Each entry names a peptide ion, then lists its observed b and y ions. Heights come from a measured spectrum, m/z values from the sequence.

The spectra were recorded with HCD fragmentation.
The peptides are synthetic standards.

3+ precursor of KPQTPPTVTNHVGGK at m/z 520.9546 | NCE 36
147.11	16	y(1)
204.13	13	y(2)
226.15	17	b(2)
228.13	4	b(4)++
249.15	9	y(5)++
261.16	50	y(3)
276.66	23	b(5)++
306.17	7	y(6)++
325.19	3	b(6)++
354.21	13	b(3)
356.69	22	y(7)++
360.22	46	y(4)
375.71	6	b(7)++
406.22	4	y(8)++
455.26	100	b(4)
497.28	40	y(5)
505.27	15	y(10)++
552.31	40	b(5)
553.80	42	y(11)++
601.32	5	b(11)++
611.33	38	y(6)
679.36	2	b(13)++
707.88	3	b(14)++
712.37	91	y(7)
716.88	2	y(14)++
750.41	57	b(7)
811.44	31	y(8)
849.48	10	b(8)
912.49	20	y(9)
950.53	3	b(9)
1009.54	22	y(10)
1064.57	11	b(10)
1106.60	17	y(11)
1207.64	3	y(12)

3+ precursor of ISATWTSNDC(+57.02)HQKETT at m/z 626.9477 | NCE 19
120.07	1	y(1)
201.12	42	b(2)
221.11	2	y(2)
272.16	4	b(3)
350.16	1	y(3)
373.21	12	b(4)
452.20	4	y(7)++
478.25	2	y(4)
509.72	1	y(8)++
559.29	5	b(5)
566.74	3	y(9)++
606.31	2	y(5)
610.25	16	y(10)++
637.27	1	b(11)++
660.34	1	b(6)
660.78	46	y(11)++
743.37	1	y(6)
753.82	60	y(12)++
765.34	1	b(13)++
804.34	52	y(13)++
829.86	2	b(14)++
839.86	100	y(14)++
880.39	2	b(15)++
883.38	89	y(15)++
903.40	1	y(7)
976.44	1	b(9)
1219.50	1	y(10)
1320.55	1	y(11)

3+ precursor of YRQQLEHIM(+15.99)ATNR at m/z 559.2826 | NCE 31
175.12	10	y(1)
288.65	4	b(4)++
289.16	2	y(2)
304.64	1	y(5)++
320.17	3	b(2)
345.19	1	b(5)++
361.19	11	y(6)++
390.21	6	y(3)
409.71	3	b(6)++
429.72	20	y(7)++
448.23	2	b(3)
461.25	26	y(4)
478.24	100	b(7)++
494.24	2	y(8)++
534.78	26	b(8)++
550.78	7	y(9)++
576.29	16	b(4)
608.28	50	y(5)
614.81	1	y(10)++
643.82	3	b(10)++
678.84	2	y(11)++
689.37	12	b(5)
694.34	1	b(11)++
721.37	22	y(6)
751.36	3	b(12)++
818.42	53	b(6)
858.43	6	y(7)
955.47	20	b(7)
987.47	1	y(8)
1068.56	2	b(8)

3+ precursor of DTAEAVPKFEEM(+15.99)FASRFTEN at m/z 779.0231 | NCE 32
133.06	47	y(1)
217.08	36	b(2)
288.12	15	b(3)
417.16	26	b(4)
488.20	34	b(5)
587.27	11	b(6)
753.35	25	y(6)
824.39	27	y(7)
826.37	8	y(13)++
874.90	100	y(14)++
924.44	15	y(15)++
959.95	12	y(16)++
971.46	21	y(8)
1024.48	9	y(17)++
1037.48	8	b(18)++
1118.49	9	y(9)

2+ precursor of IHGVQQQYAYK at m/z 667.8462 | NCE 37
147.11	31	y(1)
251.15	100	b(2)
268.15	1	b(5)++
308.17	37	b(3)
310.18	38	y(2)
332.18	5	b(6)++
381.21	19	y(3)
396.21	6	b(7)++
407.24	8	b(4)
535.30	8	b(5)
544.28	24	y(4)
611.30	43	y(10)++
663.36	8	b(6)
672.34	10	y(5)
791.42	15	b(7)
800.39	7	y(6)
928.45	13	y(7)
954.48	6	b(8)
1025.52	9	b(9)
1027.52	8	y(8)
1084.54	54	y(9)
1221.60	3	y(10)

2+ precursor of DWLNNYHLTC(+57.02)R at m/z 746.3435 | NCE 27
175.12	26	y(1)
302.11	96	b(2)
335.15	16	y(2)
415.20	19	b(3)
425.21	4	y(6)++
436.20	47	y(3)
482.23	8	y(7)++
529.24	6	b(4)
539.25	47	y(8)++
549.28	48	y(4)
595.79	100	y(9)++
686.34	72	y(5)
688.83	54	y(10)++
806.35	12	b(6)
849.40	39	y(6)
943.41	18	b(7)
963.45	40	y(7)
1056.49	13	b(8)
1077.49	68	y(8)
1157.54	5	b(9)
1190.57	22	y(9)

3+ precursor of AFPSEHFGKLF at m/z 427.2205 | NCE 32
166.09	100	y(1)
219.11	21	b(2)
279.17	28	y(2)
464.29	16	y(4)
482.75	22	y(8)++
531.27	33	y(9)++
611.36	16	y(5)
748.41	18	y(6)
964.49	15	y(8)

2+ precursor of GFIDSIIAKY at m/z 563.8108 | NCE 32
182.08	18	y(1)
205.10	68	b(2)
310.18	69	y(2)
318.18	13	b(3)
381.21	57	y(3)
433.21	8	b(4)
461.77	3	y(8)++
494.30	41	y(4)
520.24	7	b(5)
607.38	14	y(5)
633.32	7	b(6)
694.41	43	y(6)
746.41	2	b(7)
809.44	100	y(7)
817.45	1	b(8)
922.52	60	y(8)

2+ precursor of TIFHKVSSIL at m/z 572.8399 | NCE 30
132.10	67	y(1)
215.14	70	b(2)
245.19	28	y(2)
362.21	10	b(3)
392.24	14	y(7)++
450.75	14	b(8)++
465.77	100	y(8)++
499.27	19	b(4)
507.29	24	b(9)++
522.32	9	y(9)++
627.36	13	b(5)
646.41	30	y(6)
726.43	24	b(6)
783.47	50	y(7)
813.46	21	b(7)
900.49	30	b(8)
930.54	79	y(8)
1013.58	19	b(9)

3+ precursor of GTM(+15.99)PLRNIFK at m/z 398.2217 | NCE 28
147.11	22	y(1)
159.08	13	b(2)
204.14	1	y(3)++
261.16	1	y(4)++
294.18	15	y(2)
306.11	2	b(3)
339.21	3	y(5)++
395.75	5	y(6)++
407.27	1	y(3)
444.28	100	y(7)++
517.79	43	y(8)++
521.31	2	y(4)
523.78	1	b(9)++
568.32	1	y(9)++
677.41	7	y(5)
790.49	5	y(6)
887.55	4	y(7)